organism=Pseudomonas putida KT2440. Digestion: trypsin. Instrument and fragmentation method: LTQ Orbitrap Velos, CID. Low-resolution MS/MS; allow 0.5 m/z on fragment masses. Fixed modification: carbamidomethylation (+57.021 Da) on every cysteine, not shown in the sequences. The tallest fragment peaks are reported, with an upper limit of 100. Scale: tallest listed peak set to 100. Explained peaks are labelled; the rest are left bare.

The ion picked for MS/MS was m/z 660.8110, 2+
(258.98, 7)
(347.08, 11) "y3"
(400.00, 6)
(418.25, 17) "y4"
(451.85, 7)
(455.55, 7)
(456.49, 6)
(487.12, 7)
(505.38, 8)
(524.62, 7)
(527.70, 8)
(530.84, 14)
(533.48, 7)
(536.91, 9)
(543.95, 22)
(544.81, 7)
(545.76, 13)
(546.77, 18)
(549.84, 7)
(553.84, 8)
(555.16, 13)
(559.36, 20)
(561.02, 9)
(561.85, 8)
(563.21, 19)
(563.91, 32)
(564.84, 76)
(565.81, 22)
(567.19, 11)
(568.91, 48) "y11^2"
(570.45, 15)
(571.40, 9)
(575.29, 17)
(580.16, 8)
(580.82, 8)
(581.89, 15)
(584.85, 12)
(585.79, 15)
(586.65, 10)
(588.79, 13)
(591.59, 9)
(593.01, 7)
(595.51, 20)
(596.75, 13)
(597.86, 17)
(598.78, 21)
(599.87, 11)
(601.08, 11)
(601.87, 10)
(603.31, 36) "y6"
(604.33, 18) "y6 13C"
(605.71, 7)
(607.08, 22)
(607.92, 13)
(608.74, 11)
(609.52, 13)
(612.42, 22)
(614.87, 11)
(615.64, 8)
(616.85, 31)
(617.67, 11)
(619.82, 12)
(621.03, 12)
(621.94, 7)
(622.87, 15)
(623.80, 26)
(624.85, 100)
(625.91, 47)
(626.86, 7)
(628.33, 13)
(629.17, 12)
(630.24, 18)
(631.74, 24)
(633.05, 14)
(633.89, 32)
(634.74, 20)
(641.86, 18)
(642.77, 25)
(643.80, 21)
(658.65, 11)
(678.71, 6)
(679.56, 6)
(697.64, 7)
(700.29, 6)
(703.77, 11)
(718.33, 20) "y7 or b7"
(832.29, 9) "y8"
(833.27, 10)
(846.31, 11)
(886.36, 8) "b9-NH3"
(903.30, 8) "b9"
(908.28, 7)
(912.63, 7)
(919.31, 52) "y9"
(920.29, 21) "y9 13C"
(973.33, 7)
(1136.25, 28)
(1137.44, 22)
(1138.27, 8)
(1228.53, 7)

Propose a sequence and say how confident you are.
AIGCSNDGQASLK [very strong]

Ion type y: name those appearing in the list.
y3, y4, y6, y8, y9 and y11.

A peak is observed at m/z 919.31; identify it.
It is y9 at m/z 919.31: the last 9 residues (SNDGQASLK), charge 1+.